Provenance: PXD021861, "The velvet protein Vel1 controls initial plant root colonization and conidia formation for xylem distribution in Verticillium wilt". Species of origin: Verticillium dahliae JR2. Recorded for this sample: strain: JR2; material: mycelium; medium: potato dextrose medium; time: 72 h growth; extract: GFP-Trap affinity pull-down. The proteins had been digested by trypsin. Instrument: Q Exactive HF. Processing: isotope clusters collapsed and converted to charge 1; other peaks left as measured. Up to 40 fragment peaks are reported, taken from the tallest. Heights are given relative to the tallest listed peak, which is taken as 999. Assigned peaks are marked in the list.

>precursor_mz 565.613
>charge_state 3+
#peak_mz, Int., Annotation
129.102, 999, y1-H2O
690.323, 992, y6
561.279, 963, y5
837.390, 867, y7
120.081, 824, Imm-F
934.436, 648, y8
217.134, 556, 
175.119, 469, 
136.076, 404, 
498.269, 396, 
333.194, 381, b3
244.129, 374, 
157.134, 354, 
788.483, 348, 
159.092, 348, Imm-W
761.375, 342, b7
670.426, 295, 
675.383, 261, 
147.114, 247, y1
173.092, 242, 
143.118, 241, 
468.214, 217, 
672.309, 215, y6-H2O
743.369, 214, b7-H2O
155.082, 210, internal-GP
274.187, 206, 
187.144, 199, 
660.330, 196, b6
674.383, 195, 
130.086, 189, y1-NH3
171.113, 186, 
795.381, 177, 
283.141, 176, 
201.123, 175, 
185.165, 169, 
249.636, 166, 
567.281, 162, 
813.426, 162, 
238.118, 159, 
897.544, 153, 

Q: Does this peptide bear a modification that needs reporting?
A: No modifications to list.

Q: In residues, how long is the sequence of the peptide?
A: It contains 15 residues.

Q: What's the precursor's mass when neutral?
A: Take the m/z, subtract 1.00728, multiply what remains by 3, and you get 1693.817 Da.

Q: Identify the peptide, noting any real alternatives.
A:
* FKGPTETPFEGGNWK	0.99

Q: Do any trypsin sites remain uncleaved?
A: missed=1; after K2.